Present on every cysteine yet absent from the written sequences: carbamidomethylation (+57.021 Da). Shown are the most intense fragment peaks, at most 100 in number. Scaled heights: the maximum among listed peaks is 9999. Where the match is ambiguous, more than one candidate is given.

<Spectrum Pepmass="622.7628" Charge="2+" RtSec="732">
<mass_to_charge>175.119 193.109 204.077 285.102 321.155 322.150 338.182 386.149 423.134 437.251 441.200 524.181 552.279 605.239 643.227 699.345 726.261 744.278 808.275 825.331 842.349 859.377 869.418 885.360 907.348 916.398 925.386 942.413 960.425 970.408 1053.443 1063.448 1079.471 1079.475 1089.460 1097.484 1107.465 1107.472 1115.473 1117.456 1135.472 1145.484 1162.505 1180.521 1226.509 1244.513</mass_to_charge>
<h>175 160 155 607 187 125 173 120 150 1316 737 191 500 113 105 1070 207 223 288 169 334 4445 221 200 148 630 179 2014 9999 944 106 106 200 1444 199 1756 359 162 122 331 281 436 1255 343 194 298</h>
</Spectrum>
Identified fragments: 175.119 [y1], 285.102 [b2], 321.155 [y2-NH3], 322.150 [b3-CH4SO], 338.182 [y2], 386.149 [b3], 423.134 [int CFD], 437.251 [y3], 524.181 [int TCFD], 552.279 [y4], 699.345 [y5], 744.278 [b6-CH4SO], 808.275 [b6], 842.349 [y6-NH3], 859.377 [y6], 907.348 [b7], 942.413 [y7-H2O], 960.425 [y7], 1079.475 [y8-H2O], 1097.484 [y8], 1244.513 [precursor]
ID: M(ox)HTCFDVYR, probability 0.99
Modifications: oxidation on M1
Formula: C53H77N15O16S2
Calculated monoisotopic mass: 1243.5114 Da
Precursor mass error: -0.3 ppm
Intensity explained: 76%
Bonds covered: 8 of 8
Organism: Homo sapiens
Precursor neutral mass: 1243.511 Da

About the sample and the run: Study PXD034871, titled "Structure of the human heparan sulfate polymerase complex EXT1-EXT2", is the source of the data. Sample species: Homo sapiens. Purified EXT1-EXT2 complex separated by SDS-PAGE, in-gel trypsin digestion; nanoLC (Reprosil C18, 50 min gradient) coupled to Q Exactive Plus, data-dependent top-10 HCD, positive mode. The digesting enzyme was trypsin.